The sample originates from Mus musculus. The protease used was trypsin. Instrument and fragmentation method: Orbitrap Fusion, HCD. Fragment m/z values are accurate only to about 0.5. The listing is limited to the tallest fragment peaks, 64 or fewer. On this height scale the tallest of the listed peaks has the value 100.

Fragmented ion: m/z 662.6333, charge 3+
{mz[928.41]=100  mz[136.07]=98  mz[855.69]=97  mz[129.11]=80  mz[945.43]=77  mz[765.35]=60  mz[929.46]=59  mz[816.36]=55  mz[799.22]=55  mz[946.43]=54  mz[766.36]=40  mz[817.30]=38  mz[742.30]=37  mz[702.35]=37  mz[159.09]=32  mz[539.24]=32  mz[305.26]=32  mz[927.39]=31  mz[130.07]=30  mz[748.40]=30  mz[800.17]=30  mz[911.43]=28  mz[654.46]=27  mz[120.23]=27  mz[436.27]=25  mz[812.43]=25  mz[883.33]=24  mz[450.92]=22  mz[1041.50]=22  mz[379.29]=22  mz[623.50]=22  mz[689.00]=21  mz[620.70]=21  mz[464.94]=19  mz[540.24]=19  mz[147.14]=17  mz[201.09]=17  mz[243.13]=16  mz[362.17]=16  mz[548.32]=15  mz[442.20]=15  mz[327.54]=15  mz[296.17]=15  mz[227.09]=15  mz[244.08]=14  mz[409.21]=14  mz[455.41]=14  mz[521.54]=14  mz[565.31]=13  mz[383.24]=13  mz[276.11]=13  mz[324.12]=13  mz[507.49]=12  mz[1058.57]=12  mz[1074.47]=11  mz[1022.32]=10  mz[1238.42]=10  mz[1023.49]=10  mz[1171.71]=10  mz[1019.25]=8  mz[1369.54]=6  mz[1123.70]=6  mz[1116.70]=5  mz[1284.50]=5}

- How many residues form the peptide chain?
  A total of 16 residues.

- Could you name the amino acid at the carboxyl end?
  Lysine, written K.

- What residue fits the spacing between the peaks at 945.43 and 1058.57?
  A difference of 113.14 is observed; it matches leucine or isoleucine (L/I), residue mass 113.08.

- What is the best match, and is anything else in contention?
  QLHWAEYIENYCMGTK
Conf.: very strong

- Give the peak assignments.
  - 129.11: y(1)-H2O
- 136.07: immonium Y
- 147.14: y(1)
- 159.09: immonium W
- 305.26: y(3)
- 362.17: b(3)-NH3
- 379.29: b(3)
- 383.24: b(6)^2
- 436.27: y(4)
- 464.94: b(7)^2 or y(8)-NH3^2
- 521.54: b(8)^2
- 539.24: y(5)
- 548.32: b(4)-NH3
- 565.31: b(4)
- 702.35: y(6)
- 748.40: b(6)-NH3
- 765.35: b(6)
- 816.36: y(7)
- 911.43: b(7)-NH3 or b(15)-H2O^2
- 928.41: b(7)
- 945.43: y(8)
- 946.43: y(8)+i
- 1041.50: b(8)
- 1058.57: y(9)
- 1284.50: b(10)